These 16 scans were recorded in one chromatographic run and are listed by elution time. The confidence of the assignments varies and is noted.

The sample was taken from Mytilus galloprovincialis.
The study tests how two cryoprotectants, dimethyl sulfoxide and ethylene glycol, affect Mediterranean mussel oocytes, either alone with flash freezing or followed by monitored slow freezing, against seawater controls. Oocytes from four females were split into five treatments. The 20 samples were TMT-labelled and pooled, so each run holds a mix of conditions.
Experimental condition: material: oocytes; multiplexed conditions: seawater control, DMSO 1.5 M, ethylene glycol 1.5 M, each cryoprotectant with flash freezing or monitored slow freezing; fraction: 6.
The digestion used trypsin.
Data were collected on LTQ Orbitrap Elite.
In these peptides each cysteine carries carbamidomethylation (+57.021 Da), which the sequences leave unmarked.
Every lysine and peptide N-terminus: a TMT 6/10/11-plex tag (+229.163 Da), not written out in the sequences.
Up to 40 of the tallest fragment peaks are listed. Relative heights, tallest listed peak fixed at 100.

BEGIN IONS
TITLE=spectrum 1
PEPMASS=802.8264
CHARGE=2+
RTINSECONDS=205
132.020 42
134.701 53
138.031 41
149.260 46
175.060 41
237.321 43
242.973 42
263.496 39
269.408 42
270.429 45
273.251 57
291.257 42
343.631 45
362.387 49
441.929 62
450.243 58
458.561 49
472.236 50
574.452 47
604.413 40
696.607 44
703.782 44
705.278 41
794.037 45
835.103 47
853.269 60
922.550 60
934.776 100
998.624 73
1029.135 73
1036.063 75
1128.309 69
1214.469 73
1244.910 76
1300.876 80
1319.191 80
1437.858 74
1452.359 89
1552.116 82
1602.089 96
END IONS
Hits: unknown

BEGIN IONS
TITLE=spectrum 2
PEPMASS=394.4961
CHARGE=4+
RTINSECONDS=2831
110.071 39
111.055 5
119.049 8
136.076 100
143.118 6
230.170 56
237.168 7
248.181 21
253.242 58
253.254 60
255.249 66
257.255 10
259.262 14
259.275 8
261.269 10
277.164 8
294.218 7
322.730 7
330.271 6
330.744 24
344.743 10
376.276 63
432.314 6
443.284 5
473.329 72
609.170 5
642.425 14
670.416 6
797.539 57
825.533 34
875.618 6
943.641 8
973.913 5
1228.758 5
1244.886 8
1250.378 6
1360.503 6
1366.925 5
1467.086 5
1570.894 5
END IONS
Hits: {"KTHYNPK": "70%"}
Ions assigned: 110.071 imm H, 136.076 imm Y, 230.170 intact tag, 237.168 y2^2, 294.218 b1^2, 344.743 b2^2, 376.276 y1, 473.329 y2, 797.539 a3, 825.533 b3

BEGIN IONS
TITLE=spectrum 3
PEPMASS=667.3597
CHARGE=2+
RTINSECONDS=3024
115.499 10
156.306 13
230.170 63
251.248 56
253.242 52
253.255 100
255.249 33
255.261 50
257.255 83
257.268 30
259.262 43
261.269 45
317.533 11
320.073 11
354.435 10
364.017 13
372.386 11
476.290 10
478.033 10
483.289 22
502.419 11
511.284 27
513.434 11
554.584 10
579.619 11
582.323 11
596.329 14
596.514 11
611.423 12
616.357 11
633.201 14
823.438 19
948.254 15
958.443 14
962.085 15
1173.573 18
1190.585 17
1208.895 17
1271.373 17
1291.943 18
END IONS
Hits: {"GSHAMMNK": "45%"}
Ions assigned: 230.170 intact tag, 483.289 a3, 511.284 b3, 582.323 b4, 823.438 y5, 958.443 b7

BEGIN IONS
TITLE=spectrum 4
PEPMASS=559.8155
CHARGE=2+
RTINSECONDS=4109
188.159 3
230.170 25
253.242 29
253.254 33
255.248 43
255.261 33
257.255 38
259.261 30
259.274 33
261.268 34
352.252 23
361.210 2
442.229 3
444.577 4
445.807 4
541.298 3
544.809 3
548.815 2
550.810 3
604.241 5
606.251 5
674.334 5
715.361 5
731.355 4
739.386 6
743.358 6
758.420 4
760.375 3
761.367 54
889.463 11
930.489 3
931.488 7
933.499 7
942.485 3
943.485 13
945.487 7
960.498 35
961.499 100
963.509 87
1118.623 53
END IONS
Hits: unassigned

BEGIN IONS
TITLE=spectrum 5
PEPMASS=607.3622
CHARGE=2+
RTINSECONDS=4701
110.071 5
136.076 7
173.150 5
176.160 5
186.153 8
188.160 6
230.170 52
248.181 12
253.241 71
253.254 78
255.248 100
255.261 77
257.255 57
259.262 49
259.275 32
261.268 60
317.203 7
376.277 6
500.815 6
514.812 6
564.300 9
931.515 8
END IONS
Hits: unidentified

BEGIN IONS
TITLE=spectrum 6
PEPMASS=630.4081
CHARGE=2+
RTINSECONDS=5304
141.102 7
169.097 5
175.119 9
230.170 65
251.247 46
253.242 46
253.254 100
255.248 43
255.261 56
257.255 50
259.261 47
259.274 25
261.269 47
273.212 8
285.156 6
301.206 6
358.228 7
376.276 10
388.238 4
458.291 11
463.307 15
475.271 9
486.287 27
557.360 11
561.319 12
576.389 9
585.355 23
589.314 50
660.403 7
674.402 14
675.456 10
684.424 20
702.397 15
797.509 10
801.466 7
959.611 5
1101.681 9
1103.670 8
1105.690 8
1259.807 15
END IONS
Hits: {"AGQVVLSK": "95%"}
Ions assigned: 230.170 intact tag, 273.212 a1, 301.206 b1, 358.228 b2, 376.276 y1, 458.291 a3, 463.307 y2, 486.287 b3, 557.360 a4, 576.389 y3, 585.355 b4, 675.456 y4, 684.424 b5, 797.509 b6, 959.611 y7, 1259.807 p

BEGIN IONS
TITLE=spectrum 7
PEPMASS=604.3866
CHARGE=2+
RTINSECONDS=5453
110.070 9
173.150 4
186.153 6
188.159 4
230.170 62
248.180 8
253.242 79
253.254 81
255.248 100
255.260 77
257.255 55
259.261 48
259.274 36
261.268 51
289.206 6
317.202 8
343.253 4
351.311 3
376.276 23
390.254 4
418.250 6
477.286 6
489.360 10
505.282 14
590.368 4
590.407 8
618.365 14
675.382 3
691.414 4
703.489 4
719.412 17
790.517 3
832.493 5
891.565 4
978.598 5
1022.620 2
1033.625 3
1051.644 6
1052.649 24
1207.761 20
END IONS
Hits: {"STSLTLK": "90%"}
Ions assigned: 230.170 intact tag, 289.206 a1, 317.202 b1, 376.276 y1, 390.254 a2, 418.250 b2, 477.286 a3, 489.360 y2, 505.282 b3, 590.368 a4, 590.407 y3, 618.365 b4, 691.414 a5, 703.489 y4, 719.412 b5, 790.517 y5, 832.493 b6, 891.565 y6, 1207.761 p

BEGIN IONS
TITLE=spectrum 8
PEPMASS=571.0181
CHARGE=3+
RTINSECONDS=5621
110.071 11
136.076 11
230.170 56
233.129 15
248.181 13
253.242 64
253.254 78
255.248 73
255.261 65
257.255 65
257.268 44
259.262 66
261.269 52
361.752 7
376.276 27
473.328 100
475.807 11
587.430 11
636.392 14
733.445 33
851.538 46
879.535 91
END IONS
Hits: {"KYEVPYPK": "95%"}
Ions assigned: 136.076 imm Y, 230.170 intact tag, 376.276 y1, 473.328 y2, 587.430 b1, 636.392 y3, 733.445 y4, 851.538 a3, 879.535 b3

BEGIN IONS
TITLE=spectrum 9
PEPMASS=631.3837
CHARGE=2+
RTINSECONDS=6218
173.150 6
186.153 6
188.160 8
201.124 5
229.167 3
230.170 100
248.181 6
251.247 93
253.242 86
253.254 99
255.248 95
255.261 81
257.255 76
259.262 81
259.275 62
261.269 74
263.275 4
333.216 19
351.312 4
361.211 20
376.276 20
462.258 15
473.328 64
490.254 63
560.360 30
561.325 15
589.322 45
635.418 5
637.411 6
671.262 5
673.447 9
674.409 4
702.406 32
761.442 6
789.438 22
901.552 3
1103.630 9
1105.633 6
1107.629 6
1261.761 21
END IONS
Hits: {"MEVLSPK": "90%"}
Ions assigned: 230.170 intact tag, 333.216 a1, 361.211 b1, 376.276 y1, 462.258 a2, 473.328 y2, 490.254 b2, 560.360 y3, 561.325 a3, 589.322 b3, 673.447 y4, 674.409 a4, 702.406 b4, 761.442 a5, 789.438 b5, 901.552 y6, 1261.761 p

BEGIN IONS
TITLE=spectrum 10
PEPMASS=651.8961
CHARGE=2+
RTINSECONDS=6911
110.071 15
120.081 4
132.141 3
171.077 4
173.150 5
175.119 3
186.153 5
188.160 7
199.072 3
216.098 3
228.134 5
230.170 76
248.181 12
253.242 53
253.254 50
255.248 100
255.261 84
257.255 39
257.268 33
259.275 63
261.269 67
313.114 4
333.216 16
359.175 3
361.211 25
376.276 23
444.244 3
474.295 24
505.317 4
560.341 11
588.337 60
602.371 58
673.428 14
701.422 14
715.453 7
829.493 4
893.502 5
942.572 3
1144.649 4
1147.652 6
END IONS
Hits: {"MLNIPEK": "90%"}
Ions assigned: 230.170 intact tag, 333.216 a1, 361.211 b1, 376.276 y1, 474.295 b2, 505.317 y2, 560.341 a3, 588.337 b3, 602.371 y3, 673.428 a4, 701.422 b4, 715.453 y4, 829.493 y5

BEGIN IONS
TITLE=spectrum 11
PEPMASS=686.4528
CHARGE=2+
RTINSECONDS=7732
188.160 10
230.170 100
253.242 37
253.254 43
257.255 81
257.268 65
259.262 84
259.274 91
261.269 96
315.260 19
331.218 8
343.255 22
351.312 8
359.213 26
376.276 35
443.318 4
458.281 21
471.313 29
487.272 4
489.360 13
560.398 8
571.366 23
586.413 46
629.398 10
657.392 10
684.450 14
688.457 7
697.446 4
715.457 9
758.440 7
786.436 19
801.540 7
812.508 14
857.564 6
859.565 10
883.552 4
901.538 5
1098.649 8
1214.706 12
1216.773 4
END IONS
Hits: {"EVLLQAIK": "95%"}
Ions assigned: 230.170 intact tag, 331.218 a1, 359.213 b1, 376.276 y1, 458.281 b2, 489.360 y2, 560.398 y3, 571.366 b3, 684.450 b4, 688.457 y4, 801.540 y5, 812.508 b5, 883.552 b6

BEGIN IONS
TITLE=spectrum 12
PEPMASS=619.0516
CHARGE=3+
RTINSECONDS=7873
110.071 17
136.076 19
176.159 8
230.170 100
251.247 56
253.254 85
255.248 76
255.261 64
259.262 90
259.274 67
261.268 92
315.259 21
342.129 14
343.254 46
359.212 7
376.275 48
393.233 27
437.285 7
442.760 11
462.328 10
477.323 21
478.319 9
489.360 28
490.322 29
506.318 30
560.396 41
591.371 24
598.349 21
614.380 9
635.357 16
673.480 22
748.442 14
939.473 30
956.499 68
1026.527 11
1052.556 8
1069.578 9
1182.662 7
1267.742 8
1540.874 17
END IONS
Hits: {"IYPTIDLHIALK": "80%"}
Ions assigned: 110.071 imm H, 136.076 imm Y, 230.170 intact tag, 315.259 a1, 343.254 b1, 376.275 y1, 478.319 a2, 489.360 y2, 506.318 b2, 560.396 y3, 673.480 y4, 748.442 y11-NH3^2, 1182.662 b8

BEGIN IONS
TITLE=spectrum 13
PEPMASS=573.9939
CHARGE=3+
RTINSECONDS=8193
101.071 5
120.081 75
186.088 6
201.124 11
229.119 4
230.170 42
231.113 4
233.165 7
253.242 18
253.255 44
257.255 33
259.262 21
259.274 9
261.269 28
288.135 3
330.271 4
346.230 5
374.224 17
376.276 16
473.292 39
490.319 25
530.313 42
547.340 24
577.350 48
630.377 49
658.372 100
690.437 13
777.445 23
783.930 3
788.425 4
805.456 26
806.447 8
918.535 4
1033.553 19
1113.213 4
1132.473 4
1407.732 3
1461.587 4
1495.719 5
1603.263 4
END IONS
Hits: unknown

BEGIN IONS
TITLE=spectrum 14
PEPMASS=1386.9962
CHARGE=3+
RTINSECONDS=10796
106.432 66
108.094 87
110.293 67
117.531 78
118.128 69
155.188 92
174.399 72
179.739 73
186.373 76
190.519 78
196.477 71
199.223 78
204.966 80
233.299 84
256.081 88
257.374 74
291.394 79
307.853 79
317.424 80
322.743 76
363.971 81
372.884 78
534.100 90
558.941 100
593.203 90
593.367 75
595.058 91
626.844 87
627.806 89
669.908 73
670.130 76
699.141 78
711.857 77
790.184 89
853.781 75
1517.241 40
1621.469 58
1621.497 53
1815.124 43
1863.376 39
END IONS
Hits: not identified

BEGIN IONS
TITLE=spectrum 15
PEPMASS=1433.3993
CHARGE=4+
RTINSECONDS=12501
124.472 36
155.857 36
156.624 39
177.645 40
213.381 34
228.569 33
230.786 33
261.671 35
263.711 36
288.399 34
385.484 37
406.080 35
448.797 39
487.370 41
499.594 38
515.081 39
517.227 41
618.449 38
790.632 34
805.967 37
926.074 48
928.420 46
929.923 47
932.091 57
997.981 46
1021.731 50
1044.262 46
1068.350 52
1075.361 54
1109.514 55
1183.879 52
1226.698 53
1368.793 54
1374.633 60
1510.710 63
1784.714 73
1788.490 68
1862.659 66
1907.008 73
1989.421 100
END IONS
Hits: no reliable match

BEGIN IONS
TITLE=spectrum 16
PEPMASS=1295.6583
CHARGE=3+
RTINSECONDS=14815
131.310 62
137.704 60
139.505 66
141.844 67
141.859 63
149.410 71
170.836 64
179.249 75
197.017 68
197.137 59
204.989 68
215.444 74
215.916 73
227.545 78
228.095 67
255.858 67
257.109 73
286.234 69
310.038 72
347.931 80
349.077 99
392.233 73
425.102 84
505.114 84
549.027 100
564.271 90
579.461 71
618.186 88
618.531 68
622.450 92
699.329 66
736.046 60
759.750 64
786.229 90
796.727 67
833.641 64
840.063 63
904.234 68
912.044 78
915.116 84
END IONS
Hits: unknown